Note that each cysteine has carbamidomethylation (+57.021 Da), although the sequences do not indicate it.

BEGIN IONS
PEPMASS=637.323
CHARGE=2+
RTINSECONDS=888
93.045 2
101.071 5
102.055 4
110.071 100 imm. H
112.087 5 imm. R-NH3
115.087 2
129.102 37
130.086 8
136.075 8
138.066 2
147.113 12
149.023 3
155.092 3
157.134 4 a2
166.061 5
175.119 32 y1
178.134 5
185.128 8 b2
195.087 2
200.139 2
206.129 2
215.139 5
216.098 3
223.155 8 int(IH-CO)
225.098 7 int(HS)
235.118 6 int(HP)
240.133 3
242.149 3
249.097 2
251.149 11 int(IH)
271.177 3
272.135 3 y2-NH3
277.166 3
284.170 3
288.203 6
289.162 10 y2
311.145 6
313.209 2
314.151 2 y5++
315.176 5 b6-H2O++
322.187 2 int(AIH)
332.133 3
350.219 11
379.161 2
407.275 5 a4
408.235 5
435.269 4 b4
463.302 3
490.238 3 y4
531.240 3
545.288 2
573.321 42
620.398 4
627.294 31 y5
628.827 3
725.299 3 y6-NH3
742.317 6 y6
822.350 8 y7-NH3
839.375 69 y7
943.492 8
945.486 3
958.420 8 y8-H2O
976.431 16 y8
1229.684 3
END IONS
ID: LAIHPN[Deamidated]HSNNR
How sure: 0.99
Elemental formula: C53H84N20O17; Calculated monoisotopic mass: 1272.6323 Da; Protein match: Cytochrome b561 domain-containing protein (A0A3Q0KBI4); Protein positions: 5-15; Species: Schistosoma mansoni; Neutral mass: 1272.631 Da

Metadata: The sample was sourced from Schistosoma mansoni. Conditions of this sample: material: male head; time: adult, 45 days after mouse infection; sex: male. Cleaved with trypsin.